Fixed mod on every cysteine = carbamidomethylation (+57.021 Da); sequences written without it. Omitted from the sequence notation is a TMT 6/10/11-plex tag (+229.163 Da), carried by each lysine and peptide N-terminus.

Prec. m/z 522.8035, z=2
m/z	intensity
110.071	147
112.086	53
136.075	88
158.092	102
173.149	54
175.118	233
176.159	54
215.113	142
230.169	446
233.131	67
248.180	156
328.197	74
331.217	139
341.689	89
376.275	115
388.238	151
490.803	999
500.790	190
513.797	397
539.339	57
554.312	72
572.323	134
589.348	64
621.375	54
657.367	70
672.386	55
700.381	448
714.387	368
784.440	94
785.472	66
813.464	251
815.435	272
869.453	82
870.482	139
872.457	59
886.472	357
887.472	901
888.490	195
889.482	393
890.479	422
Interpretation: TGPSQLGR
Certainty: confident, 99%
Elemental formula: C41[13C]4H78N13[15N]O14 | Calculated mass: 1043.5926 Da | Matched intensity: 40% | Measured neutral mass: 1043.592 Da | Residues whose order the peaks leave open: P3-S4
Peak annotations:
112.086 immonium R-NH3
158.092 y1-NH3
175.118 y1
215.113 y2-NH3
230.169 whole tag
328.197 y3-NH3
331.217 b1
388.238 b2
513.797 parent-H2O++
554.312 b4-H2O
572.323 b4
657.367 y6
672.386 a5
700.381 b5
714.387 y7
785.472 a6
813.464 b6
870.482 b7

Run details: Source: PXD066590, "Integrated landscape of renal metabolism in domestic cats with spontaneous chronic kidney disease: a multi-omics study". In terms of species, the sample is from Felis catus. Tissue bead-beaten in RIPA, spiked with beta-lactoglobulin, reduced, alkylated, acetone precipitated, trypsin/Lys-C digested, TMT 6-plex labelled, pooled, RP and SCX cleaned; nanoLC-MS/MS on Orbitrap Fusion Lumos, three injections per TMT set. Conditions of this sample: material: kidney cortex. Cleavage enzyme: trypsin. These spectra were measured on Orbitrap Fusion Lumos.